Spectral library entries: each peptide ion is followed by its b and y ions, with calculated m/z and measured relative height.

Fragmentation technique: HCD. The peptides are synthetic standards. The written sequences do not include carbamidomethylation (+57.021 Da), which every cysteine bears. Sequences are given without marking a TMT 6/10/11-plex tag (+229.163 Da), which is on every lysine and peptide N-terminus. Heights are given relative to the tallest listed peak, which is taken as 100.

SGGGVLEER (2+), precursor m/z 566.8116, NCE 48
mz[175.119]=100 [y1]
mz[304.162]=67 [y2]
mz[317.202]=13 [b1]
mz[374.224]=6 [b2]
mz[431.245]=9 [b3]
mz[433.204]=5 [y3]
mz[488.267]=69 [b4]
mz[546.288]=4 [y4]
mz[587.335]=53 [b5]
mz[645.357]=1 [y5]
mz[700.419]=11 [b6]
mz[702.378]=1 [y6]
mz[759.400]=2 [y7]
mz[816.421]=4 [y8]
mz[829.462]=5 [b7]

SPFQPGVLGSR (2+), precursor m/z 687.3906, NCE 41
mz[175.119]=65 [y1]
mz[262.151]=18 [y2]
mz[317.202]=100 [b1]
mz[319.172]=15 [y3]
mz[414.255]=6 [b2]
mz[432.257]=16 [y4]
mz[529.293]=8 [y10²⁺]
mz[531.325]=5 [y5]
mz[561.323]=42 [b3]
mz[588.346]=9 [y6]
mz[685.399]=76 [y7]
mz[689.382]=67 [b4]
mz[786.435]=4 [b5]
mz[813.458]=12 [y8]
mz[843.456]=26 [b6]
mz[942.525]=9 [b7]
mz[960.526]=10 [y9]
mz[1057.579]=54 [y10]

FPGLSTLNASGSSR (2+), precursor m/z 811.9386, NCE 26
mz[175.119]=5 [y1]
mz[377.239]=90 [b1]
mz[406.204]=2 [y4]
mz[474.291]=2 [b2]
mz[493.237]=2 [y5]
mz[531.313]=2 [b3]
mz[564.274]=3 [y6]
mz[623.823]=20 [y13²⁺]
mz[644.397]=6 [b4]
mz[678.317]=3 [y7]
mz[731.429]=2 [b5]
mz[791.401]=4 [y8]
mz[832.477]=3 [b6]
mz[892.448]=3 [y9]
mz[945.561]=4 [b7]
mz[979.480]=9 [y10]
mz[1059.604]=3 [b8]
mz[1092.564]=2 [y11]
mz[1130.641]=3 [b9]
mz[1149.586]=3 [y12]
mz[1217.673]=2 [b10]
mz[1246.639]=100 [y13]
mz[1448.758]=3 [b13]

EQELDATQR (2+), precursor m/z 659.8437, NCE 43
mz[175.119]=65 [y1]
mz[303.178]=9 [y2]
mz[359.213]=36 [b1]
mz[404.225]=6 [y3]
mz[475.262]=100 [y4]
mz[487.271]=22 [b2]
mz[590.289]=6 [y5]
mz[616.314]=41 [b3]
mz[703.373]=9 [y6]
mz[729.398]=12 [b4]
mz[832.416]=5 [y7]
mz[844.425]=50 [b5]
mz[915.462]=12 [b6]
mz[960.474]=7 [y8]
mz[1016.510]=4 [b7]